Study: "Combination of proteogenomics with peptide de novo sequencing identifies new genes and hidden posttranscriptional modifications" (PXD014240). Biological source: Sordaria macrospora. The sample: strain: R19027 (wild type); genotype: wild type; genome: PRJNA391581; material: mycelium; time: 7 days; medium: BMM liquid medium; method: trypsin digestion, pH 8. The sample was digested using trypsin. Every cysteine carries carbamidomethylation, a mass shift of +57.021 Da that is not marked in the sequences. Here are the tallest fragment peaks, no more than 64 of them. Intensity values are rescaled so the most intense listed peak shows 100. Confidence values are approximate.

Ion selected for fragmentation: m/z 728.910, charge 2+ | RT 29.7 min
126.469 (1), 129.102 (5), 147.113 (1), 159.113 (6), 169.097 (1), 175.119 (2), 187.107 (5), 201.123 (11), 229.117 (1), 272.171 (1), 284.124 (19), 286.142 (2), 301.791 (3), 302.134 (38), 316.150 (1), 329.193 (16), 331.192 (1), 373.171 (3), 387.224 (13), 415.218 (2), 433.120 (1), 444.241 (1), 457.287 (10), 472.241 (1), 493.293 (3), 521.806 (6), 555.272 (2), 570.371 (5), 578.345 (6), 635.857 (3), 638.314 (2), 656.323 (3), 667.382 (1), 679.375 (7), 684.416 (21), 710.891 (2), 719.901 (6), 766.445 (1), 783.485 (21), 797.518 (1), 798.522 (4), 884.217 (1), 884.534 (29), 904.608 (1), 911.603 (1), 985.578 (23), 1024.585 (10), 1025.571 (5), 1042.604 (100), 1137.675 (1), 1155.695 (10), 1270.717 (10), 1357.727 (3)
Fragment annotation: y1 +R = 175.119, y2 +P = 272.171, y3 +G = 329.193, y4 +K = 457.287, y5 +I = 570.371, y6 +N = 684.416, y7 +V = 783.485, y8 +T = 884.534, y9 +T = 985.578, y9++ = 493.293, y10 +G = 1042.604, y10++ = 521.806, y11 +I = 1155.695, y11++ = 578.345, y12 +N(deam) = 1270.717, y12++ = 635.857, y13 +S = 1357.727, y13++ = 679.375, b2 +VS = 187.107, b3 +N(deam) = 302.134, b4 +I = 415.218, b5 +G = 472.241, y6-NH3 = 667.382, y7-NH3 = 766.445, y10-H2O = 1024.585, y10-NH3 = 1025.571, y11-H2O = 1137.675, b2-H2O = 169.097, b3-H2O = 284.124, b6-H2O = 555.272, b7-H2O = 656.323, a2 = 159.113, a4 = 387.224, precursor-H2O++ = 719.901, int. TV = 201.123, int. N(deam)I = 229.117, int. N(deam)IG = 286.142, int. SN(deam)I = 316.150, int. SN(deam)IG = 373.171
Peptide: VSN(deam)IGTTVNIKGPR
Probability: 0.99
Molecular formula: C62H109N19O21 | Theoretical neutral mass: 1455.8045 Da | Bonds covered: 13 of 13 | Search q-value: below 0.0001 | Protein match: K Homology domain-containing protein (SMACR_06322, A0A8S9A2Y0) | Residues: 667-680 | Organism: Sordaria macrospora | Precursor neutral mass: 1455.805 Da | Order not fixed by the main ion series: none